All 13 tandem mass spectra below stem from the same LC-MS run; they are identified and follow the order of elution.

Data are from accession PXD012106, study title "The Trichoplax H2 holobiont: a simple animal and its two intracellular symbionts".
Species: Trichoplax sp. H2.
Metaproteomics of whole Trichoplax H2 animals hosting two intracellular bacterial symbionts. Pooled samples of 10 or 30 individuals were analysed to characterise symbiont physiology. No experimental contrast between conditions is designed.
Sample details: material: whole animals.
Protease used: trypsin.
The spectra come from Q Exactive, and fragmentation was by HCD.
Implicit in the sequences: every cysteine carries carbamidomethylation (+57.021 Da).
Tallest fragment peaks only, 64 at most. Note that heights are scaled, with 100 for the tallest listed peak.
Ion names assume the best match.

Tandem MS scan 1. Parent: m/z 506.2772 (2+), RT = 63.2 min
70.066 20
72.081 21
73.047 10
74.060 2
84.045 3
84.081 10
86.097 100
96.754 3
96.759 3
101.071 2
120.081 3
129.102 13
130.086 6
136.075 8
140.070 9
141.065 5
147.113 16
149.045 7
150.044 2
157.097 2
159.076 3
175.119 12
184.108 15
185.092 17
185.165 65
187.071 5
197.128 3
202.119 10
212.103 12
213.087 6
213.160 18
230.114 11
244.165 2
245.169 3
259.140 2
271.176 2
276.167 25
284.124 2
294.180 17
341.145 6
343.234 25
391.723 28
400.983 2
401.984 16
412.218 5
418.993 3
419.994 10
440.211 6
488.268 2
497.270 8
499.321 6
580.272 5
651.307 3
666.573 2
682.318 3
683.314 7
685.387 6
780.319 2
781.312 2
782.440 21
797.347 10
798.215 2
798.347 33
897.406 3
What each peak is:
- y1 +K, 147.113
- y3 +PV, 343.234
- y5 +GV, 499.321
- y7 +GE, 685.387
- y8 +P, 782.440
- y8++, 391.723
- b2 +QT, 230.114
- y1-H2O, 129.102
- y1-NH3, 130.086
- b2-H2O, 212.103
- b2-NH3, 213.087
- b7-H2O, 651.307
- a1, 101.071
- a2, 202.119
- precursor-H2O++, 497.270
- internal PGE, 284.124
- internal PGEG, 341.145
- internal PGEGV, 440.211
- immonium P, 70.066
- immonium V, 72.081
- immonium T, 74.060
- immonium E-H2O, 84.045
- immonium K-NH3, 84.081
Matches:
1) QTPGEGVPVK (firm)
Precursor error: +0.2 ppm
Bonds covered: 5 of 9
Precursor neutral mass: 1010.540 Da
Order taken from the database: Q1-T2, G4-E5, G6-V7, P8-V9

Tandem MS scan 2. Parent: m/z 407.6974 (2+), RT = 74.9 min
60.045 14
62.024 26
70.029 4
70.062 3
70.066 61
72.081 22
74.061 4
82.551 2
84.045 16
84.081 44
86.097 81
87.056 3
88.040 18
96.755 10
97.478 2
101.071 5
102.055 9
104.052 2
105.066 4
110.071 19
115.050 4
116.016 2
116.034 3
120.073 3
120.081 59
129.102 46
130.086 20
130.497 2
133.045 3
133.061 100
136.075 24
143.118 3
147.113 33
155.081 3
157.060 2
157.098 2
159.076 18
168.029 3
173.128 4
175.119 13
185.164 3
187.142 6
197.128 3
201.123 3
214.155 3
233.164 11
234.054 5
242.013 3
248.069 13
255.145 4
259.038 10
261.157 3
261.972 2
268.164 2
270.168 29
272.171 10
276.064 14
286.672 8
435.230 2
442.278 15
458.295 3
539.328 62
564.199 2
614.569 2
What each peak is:
- y1 +R, 175.119
- y2 +P, 272.171
- y4 +GL, 442.278
- y5 +P, 539.328
- y5++, 270.168
- b2 +DC, 276.064
- y2-NH3, 255.145
- a1, 88.040
- a2, 248.069
- internal PGL, 268.164
- immonium P, 70.066
- immonium L/I, 86.097
Matches:
1) DCPGLPR (good)
Precursor error: -0.1 ppm
Bonds covered: 4 of 6
Precursor neutral mass: 813.380 Da
Order taken from the database: D1-C2, G4-L5

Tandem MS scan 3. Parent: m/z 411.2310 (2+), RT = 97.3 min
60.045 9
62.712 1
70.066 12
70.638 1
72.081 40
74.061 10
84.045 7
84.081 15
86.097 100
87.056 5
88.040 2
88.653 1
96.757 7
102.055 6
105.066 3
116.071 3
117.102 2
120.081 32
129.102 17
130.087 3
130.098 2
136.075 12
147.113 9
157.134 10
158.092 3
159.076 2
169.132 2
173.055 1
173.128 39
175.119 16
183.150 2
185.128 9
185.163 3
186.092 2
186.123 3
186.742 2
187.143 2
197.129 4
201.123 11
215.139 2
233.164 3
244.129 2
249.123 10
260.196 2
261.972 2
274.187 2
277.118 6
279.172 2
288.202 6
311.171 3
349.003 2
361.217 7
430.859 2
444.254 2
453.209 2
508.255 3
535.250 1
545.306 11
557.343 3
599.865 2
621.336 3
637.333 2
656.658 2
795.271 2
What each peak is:
- y1 +R, 175.119
- y2 +V, 274.187
- y3 +S, 361.217
- y4 +M(+15.99), 508.255
- y5 +I, 621.336
- y5++, 311.171
- b2 +SL, 201.123
- y1-NH3, 158.092
- y4-CH4SO, 444.254
- y5-CH4SO, 557.343
- y5-CH4SO++, 279.172
- a1, 60.045
- a2, 173.128
- immonium V, 72.081
- immonium L/I, 86.097
Matches:
1) SLIM(+15.99)SVR (firm)
Precursor error: -0.3 ppm
Bonds covered: 5 of 6
Precursor neutral mass: 820.447 Da
Order taken from the database: S1-L2

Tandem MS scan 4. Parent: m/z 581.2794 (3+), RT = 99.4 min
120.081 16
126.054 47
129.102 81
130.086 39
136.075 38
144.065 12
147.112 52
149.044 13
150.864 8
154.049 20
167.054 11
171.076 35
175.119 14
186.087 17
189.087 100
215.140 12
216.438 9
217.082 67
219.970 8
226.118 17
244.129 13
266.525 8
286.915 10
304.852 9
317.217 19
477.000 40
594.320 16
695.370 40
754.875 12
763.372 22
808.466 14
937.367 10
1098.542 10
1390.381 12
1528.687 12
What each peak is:
- y1 +K, 147.112
- y3 +GL, 317.217
- y5 +NY, 594.320
- y6 +T, 695.370
- y7 +L, 808.466
- y14++, 763.372
- b2 +SE, 217.082
- y1-H2O, 129.102
- y1-NH3, 130.086
- y14-NH3++, 754.875
- a2, 189.087
- internal GQ, 186.087
- internal LT, 215.140
- internal DK, 244.129
- immonium Y, 136.075
Matches:
1) SEGQDKSDSLTNYGLK (good)
Precursor error: -0.1 ppm
Bonds covered: 6 of 15
Precursor neutral mass: 1740.816 Da
Order taken from the database: S1-E2, G3-S9, N12-Y13, G14-L15

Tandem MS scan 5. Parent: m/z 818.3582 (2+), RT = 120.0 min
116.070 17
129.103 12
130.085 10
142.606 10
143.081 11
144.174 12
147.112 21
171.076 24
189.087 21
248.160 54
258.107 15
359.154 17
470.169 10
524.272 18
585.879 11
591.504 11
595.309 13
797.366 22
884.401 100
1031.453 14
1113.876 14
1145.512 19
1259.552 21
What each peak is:
- y1 +K, 147.112
- y2 +T, 248.160
- y4 +FE, 524.272
- y5 +A, 595.309
- y7 +SD, 797.366
- y8 +S, 884.401
- y10 +NF, 1145.512
- y11 +N, 1259.552
- b2 +ST, 189.087
- y1-H2O, 129.103
- y1-NH3, 130.085
- b2-H2O, 171.076
- b3-H2O, 258.107
- b4-H2O, 359.154
Matches:
1) STSTNNFSSDAFETK (firm)
Precursor error: -2.5 ppm
Bonds covered: 9 of 14
Precursor neutral mass: 1634.702 Da
Order taken from the database: S1-T2, S3-T4, N6-F7, S9-D10, F12-E13

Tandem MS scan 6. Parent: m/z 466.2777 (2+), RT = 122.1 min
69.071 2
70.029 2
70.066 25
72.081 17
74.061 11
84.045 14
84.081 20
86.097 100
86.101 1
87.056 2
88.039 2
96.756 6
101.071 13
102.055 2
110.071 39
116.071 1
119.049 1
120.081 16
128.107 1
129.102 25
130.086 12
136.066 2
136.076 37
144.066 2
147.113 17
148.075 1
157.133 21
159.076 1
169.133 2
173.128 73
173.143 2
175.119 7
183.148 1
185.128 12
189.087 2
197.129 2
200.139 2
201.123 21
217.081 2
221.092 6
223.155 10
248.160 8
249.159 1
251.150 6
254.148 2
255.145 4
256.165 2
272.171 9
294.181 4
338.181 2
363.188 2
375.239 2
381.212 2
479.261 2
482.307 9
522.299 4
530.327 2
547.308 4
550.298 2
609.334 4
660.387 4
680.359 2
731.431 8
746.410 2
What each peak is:
- y1 +K, 147.113
- y2 +T, 248.160
- y3 +D, 363.188
- y5 +AL, 547.308
- y6 +I, 660.387
- y7 +A, 731.431
- b2 +TV, 201.123
- y1-H2O, 129.102
- y1-NH3, 130.086
- b3-H2O, 254.148
- a1, 74.061
- a2, 173.128
- internal AI-CO, 157.133
- internal AI, 185.128
- internal DT-CO, 189.087
- internal DT, 217.081
- internal AIA, 256.165
- immonium V, 72.081
- immonium K-NH3, 84.081
- immonium L/I, 86.097
- immonium D, 88.039
Matches:
1) TVAIALDTK (firm)
Precursor error: +2.4 ppm
Bonds covered: 6 of 8
Precursor neutral mass: 930.541 Da
Order taken from the database: T1-V2, A5-L6

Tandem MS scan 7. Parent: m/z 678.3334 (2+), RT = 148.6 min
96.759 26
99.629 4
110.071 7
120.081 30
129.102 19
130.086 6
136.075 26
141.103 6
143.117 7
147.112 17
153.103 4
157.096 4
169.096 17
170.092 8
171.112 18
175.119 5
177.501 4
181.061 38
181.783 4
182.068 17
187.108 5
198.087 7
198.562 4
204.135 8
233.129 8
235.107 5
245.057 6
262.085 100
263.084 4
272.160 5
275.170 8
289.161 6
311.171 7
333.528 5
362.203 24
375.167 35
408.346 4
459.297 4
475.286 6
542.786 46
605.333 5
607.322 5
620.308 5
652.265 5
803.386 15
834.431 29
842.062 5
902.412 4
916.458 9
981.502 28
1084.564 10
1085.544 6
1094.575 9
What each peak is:
- y1 +K, 147.112
- y2 +G, 204.135
- y3 +A, 275.170
- y4 +S, 362.203
- y5 +I, 475.286
- y9, 834.431
- y10 +F, 981.502
- y11 +L, 1094.575
- b2 +NM(+15.99), 262.085
- b3 +L, 375.167
- y1-H2O, 129.102
- y1-NH3, 130.086
- y2-NH3, 187.108
- b2-CH4SO, 198.087
- b2-NH3, 245.057
- b3-CH4SO, 311.171
- internal FS, 235.107
- internal ISA, 272.160
- immonium F, 120.081
Matches:
1) NM(+15.99)LFSGTNISAGK (firm)
Precursor error: -2.1 ppm
Bonds covered: 8 of 12
Precursor neutral mass: 1354.652 Da
Order taken from the database: N1-M2, S5-N8

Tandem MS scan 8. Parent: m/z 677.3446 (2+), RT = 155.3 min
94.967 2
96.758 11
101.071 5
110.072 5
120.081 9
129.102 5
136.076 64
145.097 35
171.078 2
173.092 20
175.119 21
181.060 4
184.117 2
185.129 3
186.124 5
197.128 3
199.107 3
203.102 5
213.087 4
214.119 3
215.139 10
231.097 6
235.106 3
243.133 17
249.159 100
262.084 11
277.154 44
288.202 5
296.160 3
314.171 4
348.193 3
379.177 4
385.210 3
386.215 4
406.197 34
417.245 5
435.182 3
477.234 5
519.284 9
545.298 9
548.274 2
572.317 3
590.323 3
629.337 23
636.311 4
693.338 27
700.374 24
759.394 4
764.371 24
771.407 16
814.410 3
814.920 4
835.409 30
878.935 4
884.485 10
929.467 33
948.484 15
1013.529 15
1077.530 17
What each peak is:
- y1 +R, 175.119
- y3 +GM(+15.99), 379.177
- y6 +SVA, 636.311
- y7 +G, 693.338
- y8 +A, 764.371
- y9 +A, 835.409
- y10 +L, 948.484
- y11 +E, 1077.530
- b2 +YI, 277.154
- b3 +E, 406.197
- b4 +L, 519.284
- b5 +A, 590.323
- y4-CH4SO, 386.215
- y7-CH4SO, 629.337
- y9-CH4SO, 771.407
- b5-H2O, 572.317
- b7-H2O, 700.374
- a2, 249.159
- internal LA, 185.129
- internal IE-CO, 215.139
- internal IE, 243.133
- internal ELA-H2O, 296.160
- internal ELA, 314.171
- internal ELAA, 385.210
- immonium Y, 136.076
Matches:
1) YIELAAGSVAGM(+15.99)R (firm)
Precursor error: -0.9 ppm
Bonds covered: 8 of 12
Precursor neutral mass: 1352.675 Da
Order taken from the database: Y1-I2, S8-A10, G11-M12

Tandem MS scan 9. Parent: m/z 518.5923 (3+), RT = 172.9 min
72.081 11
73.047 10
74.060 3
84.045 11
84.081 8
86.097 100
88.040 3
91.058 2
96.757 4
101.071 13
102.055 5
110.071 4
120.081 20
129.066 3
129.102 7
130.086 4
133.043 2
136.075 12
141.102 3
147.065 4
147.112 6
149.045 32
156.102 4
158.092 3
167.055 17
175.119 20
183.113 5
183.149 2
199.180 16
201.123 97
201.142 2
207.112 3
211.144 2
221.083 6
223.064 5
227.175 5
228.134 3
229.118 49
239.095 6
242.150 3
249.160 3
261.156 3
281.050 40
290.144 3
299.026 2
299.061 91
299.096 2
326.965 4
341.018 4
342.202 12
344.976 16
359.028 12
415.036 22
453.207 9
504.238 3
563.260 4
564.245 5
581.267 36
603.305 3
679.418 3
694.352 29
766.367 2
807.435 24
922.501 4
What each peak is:
- y1 +K, 147.112
- y1++, 74.060
- y2 +N, 261.156
- y4 +NE, 504.238
- y5 +V, 603.305
- y6 +Y, 766.367
- y1-H2O, 129.102
- y1-NH3, 130.086
- immonium V, 72.081
- immonium E-H2O, 84.045
- immonium K-NH3, 84.081
- immonium L/I, 86.097
- immonium Q, 101.071
- immonium E, 102.055
- immonium F, 120.081
- immonium Y, 136.075
Matches:
1) SSQPLFQYVNENK (good)
Precursor error: +1.9 ppm
Bonds covered: 5 of 12
Precursor neutral mass: 1552.755 Da
Order taken from the database: S1-Q7, N10-E11
Likely co-fragmented peptide: DILIQYDR, charge 2, m/z 518.28; its peaks: y1 175.119, b2 229.118, y2 290.144, b3 342.202, y3 453.207, y4 581.267, y5 694.352, y6 807.435

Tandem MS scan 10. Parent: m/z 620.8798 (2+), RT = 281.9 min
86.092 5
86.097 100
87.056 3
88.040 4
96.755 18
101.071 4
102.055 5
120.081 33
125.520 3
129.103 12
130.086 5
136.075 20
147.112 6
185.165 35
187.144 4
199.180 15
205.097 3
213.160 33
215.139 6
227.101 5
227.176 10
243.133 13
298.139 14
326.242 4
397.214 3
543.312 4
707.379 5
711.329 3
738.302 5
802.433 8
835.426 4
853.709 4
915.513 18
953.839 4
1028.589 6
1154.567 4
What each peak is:
- y1 +K, 147.112
- y7, 802.433
- y8 +L, 915.513
- y9 +I, 1028.589
- b2 +IV, 213.160
- b3 +I, 326.242
- y1-H2O, 129.103
- y1-NH3, 130.086
- a2, 185.165
- internal IL-CO, 199.180
- internal IL, 227.176
- immonium L/I, 86.097
- immonium D, 88.040
- immonium Q, 101.071
Matches:
1) IVILDLADIQK (good)
Precursor error: +1.0 ppm
Bonds covered: 4 of 10
Precursor neutral mass: 1239.745 Da
Order taken from the database: I1-V2, D5-Q10

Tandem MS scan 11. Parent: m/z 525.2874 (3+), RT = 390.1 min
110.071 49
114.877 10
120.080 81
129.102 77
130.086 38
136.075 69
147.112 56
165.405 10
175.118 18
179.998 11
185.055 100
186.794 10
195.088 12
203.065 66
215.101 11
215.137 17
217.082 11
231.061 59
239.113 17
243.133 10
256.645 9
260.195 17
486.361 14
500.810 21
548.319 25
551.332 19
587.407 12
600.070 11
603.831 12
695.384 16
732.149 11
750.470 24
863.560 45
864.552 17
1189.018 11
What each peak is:
- y1 +K, 147.112
- y2 +L, 260.195
- y4 +LI, 486.361
- y5 +T, 587.407
- y6 +Y, 750.470
- y7 +L, 863.560
- y8++ +H, 500.810
- y9++ +T, 551.332
- b2 +DD, 231.061
- y1-H2O, 129.102
- y1-NH3, 130.086
- a2, 203.065
- internal LT, 215.137
- internal TH, 239.113
- internal EL, 243.133
- immonium H, 110.071
- immonium Y, 136.075
Matches:
1) DDELTHLYTLILK (firm)
Precursor error: +0.3 ppm
Bonds covered: 9 of 12
Precursor neutral mass: 1572.840 Da
Order taken from the database: E3-L4

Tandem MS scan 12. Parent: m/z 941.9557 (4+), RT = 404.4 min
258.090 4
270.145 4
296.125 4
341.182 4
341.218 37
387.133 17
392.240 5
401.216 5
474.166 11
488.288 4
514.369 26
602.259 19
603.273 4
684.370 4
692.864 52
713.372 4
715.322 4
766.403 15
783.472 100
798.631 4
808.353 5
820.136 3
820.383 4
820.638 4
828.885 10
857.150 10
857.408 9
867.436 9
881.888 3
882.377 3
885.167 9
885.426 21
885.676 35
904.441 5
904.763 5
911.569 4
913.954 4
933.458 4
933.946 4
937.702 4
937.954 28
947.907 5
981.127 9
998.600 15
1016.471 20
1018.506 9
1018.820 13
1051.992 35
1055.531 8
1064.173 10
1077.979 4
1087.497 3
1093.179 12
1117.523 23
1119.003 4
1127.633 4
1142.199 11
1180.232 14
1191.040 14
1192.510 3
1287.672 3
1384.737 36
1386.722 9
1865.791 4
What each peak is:
- y4, 514.369
- y7 +PGD, 783.472
- y7++, 392.240
- y8 +K, 911.569
- y9 +S, 998.600
- y10 +E, 1127.633
- y11 +C, 1287.672
- y12 +P, 1384.737
- y12++, 692.864
- y13++ +F, 766.403
- y15++ +AM, 867.436
- y27+++, 1064.173
- y28+++ +S, 1093.179
- y29+++ +F, 1142.199
- b3 +NIL, 341.218
- b4 +F, 488.288
- b9, 1055.531
- b14++, 828.885
- b15++ +I, 885.426
- b17++ +FD, 1016.471
- b18++ +A, 1051.992
- b19++ +M, 1117.523
- b20++ +F, 1191.040
- b14-NH3++, 820.383
- precursor-NH3++++, 937.702
- internal PC, 258.090
- internal PCE, 387.133
- internal PCES, 474.166
- internal PCESK, 602.259
Matches:
1) NILFSHLDDNERSDIFDAMFPCESKPGDIIIR (firm)
Precursor error: -1.0 ppm
Bonds covered: 16 of 31
Precursor neutral mass: 3763.794 Da
Order taken from the database: N1-L3, H6-D9, N10-D14, F16-D17, P26-D28, I29-R32

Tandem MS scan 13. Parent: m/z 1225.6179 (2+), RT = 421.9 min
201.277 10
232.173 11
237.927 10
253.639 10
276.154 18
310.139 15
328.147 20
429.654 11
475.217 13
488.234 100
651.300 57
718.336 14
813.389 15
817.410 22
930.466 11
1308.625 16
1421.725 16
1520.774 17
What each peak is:
- y2 +EK, 276.154
- y4 +PD, 488.234
- y5 +Y, 651.300
- y11, 1308.625
- y12 +L, 1421.725
- y13 +V, 1520.774
- b9, 930.466
- b8-H2O, 813.389
- internal PTE-H2O, 310.139
- internal PTE, 328.147
- internal PTEF, 475.217
Matches:
1) (+42.01)-AVPTEFSGVVLSLENTIYPDEK (good)
Precursor error: -2.1 ppm
Bonds covered: 6 of 21
Precursor neutral mass: 2449.221 Da
Order taken from the database: A1-V9, S12-I17, P19-D20, E21-K22